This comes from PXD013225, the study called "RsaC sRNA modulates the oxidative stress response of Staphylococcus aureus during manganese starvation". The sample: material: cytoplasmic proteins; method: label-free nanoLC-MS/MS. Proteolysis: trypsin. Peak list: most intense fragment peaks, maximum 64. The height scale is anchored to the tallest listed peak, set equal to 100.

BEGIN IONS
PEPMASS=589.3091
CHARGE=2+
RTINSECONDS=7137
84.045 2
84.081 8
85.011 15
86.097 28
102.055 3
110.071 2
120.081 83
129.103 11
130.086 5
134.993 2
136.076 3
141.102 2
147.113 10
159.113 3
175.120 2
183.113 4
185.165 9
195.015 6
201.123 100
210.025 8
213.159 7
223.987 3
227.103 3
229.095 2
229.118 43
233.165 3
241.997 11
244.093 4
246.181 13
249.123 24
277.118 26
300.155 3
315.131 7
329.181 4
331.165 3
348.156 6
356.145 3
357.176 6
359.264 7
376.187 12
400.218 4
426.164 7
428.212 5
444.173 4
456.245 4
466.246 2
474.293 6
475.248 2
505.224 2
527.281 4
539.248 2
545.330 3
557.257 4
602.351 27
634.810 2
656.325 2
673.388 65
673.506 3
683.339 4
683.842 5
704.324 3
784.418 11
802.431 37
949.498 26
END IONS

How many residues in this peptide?
It contains 11 residues.

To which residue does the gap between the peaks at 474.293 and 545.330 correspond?
The step is 71.037; alanine (A) has residue mass 71.037 and matches it.

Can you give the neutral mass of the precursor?
By the relation M = (m/z − 1.00728) × 2, M is 1176.604 Da.

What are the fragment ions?
| m/z | ion |
|---|---|
| 84.045 | Imm-E-H2O |
| 84.081 | Imm-K-NH3 |
| 86.097 | Imm-L/I |
| 102.055 | Imm-E |
| 120.081 | Imm-F |
| 129.103 | y1-H2O |
| 130.086 | y1-NH3 |
| 147.113 | y1 |
| 185.165 | internal-IV-CO |
| 201.123 | a2 |
| 213.159 | internal-IV |
| 229.118 | b2 |
| 244.093 | internal-GAD |
| 246.181 | y2 |
| 249.123 | internal-FE-CO |
| 277.118 | internal-FE |
| 300.155 | internal-ADI |
| 315.131 | internal-AGAD |
| 348.156 | internal-FEA |
| 357.176 | internal-GADI |
| 359.264 | y3 |
| 376.187 | b3 |
| 466.246 | y9-H2O²⁺ |
| 474.293 | y4 |
| 475.248 | y9²⁺ |
| 505.224 | b4 |
| 545.330 | y5 |
| 602.351 | y6 |
| 673.388 | y7 |
| 704.324 | b7 |
| 784.418 | y8-H2O |
| 802.431 | y8 |
| 949.498 | y9 |

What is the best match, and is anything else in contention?
DLFEAGADIVK, probability 99%

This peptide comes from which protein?
Inosine-5'-monophosphate dehydrogenase (guaB, P65169), residues 288 to 298.